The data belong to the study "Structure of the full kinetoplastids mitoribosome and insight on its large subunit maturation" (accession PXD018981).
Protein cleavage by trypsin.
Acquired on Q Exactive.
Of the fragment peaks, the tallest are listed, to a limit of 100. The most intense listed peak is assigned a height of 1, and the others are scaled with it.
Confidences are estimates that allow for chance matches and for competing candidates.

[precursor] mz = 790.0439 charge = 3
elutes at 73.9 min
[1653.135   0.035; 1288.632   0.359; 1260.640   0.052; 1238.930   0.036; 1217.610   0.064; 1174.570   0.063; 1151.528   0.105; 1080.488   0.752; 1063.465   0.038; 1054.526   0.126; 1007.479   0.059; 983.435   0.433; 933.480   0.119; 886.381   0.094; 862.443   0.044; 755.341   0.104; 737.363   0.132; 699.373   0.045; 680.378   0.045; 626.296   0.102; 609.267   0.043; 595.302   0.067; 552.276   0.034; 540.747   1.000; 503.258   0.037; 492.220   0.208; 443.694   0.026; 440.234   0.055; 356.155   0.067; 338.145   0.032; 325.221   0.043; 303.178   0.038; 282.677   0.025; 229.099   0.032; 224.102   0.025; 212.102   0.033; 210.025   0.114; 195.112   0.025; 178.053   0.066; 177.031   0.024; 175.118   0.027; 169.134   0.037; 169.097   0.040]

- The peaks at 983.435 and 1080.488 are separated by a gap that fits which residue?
  Measured gap 97.053 versus residue mass 97.053: a match to proline (P).

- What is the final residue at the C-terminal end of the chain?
  R = arginine.

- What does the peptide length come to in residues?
  Number of residues: 23.

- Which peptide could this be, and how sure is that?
  * GGPGSPVKGPGYYAPPMEGEHQR (prob. 99%)

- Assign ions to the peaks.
  y9++ (540.75), y9 (1080.49), y8 (983.44), b14 (1288.63), y8++ (492.22), b12 (1054.53), y10 (1151.53), y6 (755.34), y5 (626.30), y7 (886.38), b5 (356.16), y3 (440.23), a14 (1260.64), b8 (680.38), PVK internal (325.22), y5-NH3 (609.27), AP internal (169.10), y9-NH3 (1063.47), y2 (303.18), b7 (552.28), b3 (212.10), PM internal (229.10), b5-H2O (338.15), y1 (175.12), y7++ (443.69), PP internal (195.11)

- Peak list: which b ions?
  b3, b5, b7, b8, b12 and b14.

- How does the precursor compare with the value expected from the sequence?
  The error is +1.4 ppm relative to the theoretical m/z of 790.0428.

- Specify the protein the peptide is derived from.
  Mitochondrial RNA binding protein 1 (C4B63_28g112, A0A2V2VBZ1, Trypanosoma cruzi), residues 710 to 732; number of other genes with the same peptide: 3.